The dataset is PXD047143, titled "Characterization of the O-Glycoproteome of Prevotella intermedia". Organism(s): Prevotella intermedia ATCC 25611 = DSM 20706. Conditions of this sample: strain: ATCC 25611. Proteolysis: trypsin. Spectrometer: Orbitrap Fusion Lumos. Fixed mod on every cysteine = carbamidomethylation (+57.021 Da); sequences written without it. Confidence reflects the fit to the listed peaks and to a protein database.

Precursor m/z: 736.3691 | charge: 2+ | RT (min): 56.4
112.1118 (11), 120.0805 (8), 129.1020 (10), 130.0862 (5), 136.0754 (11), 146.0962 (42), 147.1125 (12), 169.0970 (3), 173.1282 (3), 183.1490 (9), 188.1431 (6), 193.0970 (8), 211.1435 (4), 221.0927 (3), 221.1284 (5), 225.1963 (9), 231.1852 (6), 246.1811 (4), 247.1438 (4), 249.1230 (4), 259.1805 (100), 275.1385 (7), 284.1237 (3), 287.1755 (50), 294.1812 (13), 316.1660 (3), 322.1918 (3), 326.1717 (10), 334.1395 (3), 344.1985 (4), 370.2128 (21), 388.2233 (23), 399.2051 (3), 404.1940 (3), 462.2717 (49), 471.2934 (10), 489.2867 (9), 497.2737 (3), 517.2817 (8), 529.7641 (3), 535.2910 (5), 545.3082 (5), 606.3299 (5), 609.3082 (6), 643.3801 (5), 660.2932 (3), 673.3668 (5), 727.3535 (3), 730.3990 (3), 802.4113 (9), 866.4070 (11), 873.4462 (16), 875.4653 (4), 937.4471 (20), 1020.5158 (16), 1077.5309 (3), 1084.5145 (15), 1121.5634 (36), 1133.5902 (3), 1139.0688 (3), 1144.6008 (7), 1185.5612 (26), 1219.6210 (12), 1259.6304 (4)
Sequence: [Delta:H(2)C(2)]-IFTFAEQM[Oxidation]PAFK (highly likely, 85%); alternatively none of these (less likely, 15%)
Share of listed intensity explained: 70%
Bond coverage: 8 of 11
Stretches of unproven order: I1-F2, E6-Q7, P9-A10
Labelled peaks: 147.1125 -> y1 | 294.1812 -> y2 | 462.2717 -> y4 | 609.3082 -> y5 | 866.4070 -> y7 | 937.4471 -> y8 | 1084.5145 -> y9 | 1185.5612 -> y10 | 287.1755 -> b2 | 388.2233 -> b3 | 535.2910 -> b4 | 606.3299 -> b5 | 129.1020 -> y1-H2O | 130.0862 -> y1-NH3 | 545.3082 -> y5-CH4SO | 673.3668 -> y6-CH4SO | 802.4113 -> y7-CH4SO | 873.4462 -> y8-CH4SO | 1020.5158 -> y9-CH4SO | 1121.5634 -> y10-CH4SO | 370.2128 -> b3-H2O | 517.2817 -> b4-H2O | 112.1118 -> a1 | 259.1805 -> a2 | 169.0970 -> internal PA | 221.1284 -> internal FT-CO | 249.1230 -> internal FT | 316.1660 -> internal PAF | 120.0805 -> imm(F)